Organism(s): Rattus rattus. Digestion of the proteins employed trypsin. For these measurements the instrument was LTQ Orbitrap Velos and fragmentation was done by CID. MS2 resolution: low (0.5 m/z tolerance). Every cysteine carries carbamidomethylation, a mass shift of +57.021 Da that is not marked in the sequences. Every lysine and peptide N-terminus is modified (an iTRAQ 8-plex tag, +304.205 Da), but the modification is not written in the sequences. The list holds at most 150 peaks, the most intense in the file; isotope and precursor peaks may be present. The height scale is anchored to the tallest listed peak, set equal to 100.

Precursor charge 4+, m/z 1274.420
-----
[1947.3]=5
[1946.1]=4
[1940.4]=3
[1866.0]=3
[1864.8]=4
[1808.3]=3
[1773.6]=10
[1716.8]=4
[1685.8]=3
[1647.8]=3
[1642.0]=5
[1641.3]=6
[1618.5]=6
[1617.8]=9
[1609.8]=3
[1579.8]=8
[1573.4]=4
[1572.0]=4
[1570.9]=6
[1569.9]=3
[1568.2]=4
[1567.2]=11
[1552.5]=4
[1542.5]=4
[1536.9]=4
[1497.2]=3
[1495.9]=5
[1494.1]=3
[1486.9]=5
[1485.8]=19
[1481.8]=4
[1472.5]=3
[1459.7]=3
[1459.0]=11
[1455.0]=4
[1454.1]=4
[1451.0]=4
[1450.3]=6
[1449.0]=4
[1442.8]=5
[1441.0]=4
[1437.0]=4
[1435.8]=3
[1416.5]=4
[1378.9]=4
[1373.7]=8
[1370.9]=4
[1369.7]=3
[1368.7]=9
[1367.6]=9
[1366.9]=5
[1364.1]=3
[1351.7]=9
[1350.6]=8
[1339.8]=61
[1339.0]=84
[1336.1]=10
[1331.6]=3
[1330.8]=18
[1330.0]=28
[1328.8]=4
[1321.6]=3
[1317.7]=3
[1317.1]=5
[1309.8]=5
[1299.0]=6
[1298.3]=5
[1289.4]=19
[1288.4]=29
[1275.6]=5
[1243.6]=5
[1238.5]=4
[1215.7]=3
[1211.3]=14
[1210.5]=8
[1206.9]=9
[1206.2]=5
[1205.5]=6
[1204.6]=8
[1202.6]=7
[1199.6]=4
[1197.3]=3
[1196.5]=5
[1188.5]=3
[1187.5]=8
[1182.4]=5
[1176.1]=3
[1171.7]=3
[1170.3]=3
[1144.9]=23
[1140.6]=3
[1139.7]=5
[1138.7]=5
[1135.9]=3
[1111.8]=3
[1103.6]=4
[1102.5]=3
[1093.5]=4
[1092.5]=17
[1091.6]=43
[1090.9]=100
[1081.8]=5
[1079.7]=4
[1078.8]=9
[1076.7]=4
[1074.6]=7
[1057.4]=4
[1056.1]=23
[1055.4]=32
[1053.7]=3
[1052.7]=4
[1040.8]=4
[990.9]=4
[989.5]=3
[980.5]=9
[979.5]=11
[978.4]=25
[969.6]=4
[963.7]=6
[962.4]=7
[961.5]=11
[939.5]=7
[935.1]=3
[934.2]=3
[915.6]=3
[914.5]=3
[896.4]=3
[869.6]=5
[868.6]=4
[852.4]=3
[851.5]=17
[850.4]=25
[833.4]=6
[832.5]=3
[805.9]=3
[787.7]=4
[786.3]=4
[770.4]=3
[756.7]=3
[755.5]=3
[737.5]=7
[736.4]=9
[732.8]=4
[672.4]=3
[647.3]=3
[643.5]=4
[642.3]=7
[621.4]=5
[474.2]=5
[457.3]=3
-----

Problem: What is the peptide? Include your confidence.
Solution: KLLDQCENQELEAPGGIATPPVYGQLLALYLLQNDM[Oxidation]NNAR (prob. 99%)

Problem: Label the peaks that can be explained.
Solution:
y4-NH3 457.3
y4 474.2
y5 621.4
y6 736.4
y7 850.4
y7 M+1 851.5
b3 963.7
y8 978.4
y8 M+1 979.5
b12(2+) 1055.4
b4 1078.8
b4 M+1 1079.7
b13(2+) 1090.9
y9 1091.6
y9 M+1 1092.5
y10 1204.6
y10 M+1 1205.5
b5 1206.9
b18(2+) 1288.4
b19(2+) 1339.0
y11-NH3 1350.6
y11 1367.6
y11 M+1 1368.7
b21(2+) 1435.8
b22(2+) 1485.8
b7 1495.9
b23(2+) 1567.2
y14-NH3 1647.8

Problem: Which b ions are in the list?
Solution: b3, b4, b5, b7, b12, b13, b18, b19, b21, b22 and b23.

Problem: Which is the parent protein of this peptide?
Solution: COP9 signalosome complex subunit 8 (Cops8, Q6P4Z9, Rattus norvegicus), residues 15 to 54; the same sequence is also encoded elsewhere (other genes: 1).

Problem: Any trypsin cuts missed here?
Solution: Uncut after K1; total 1.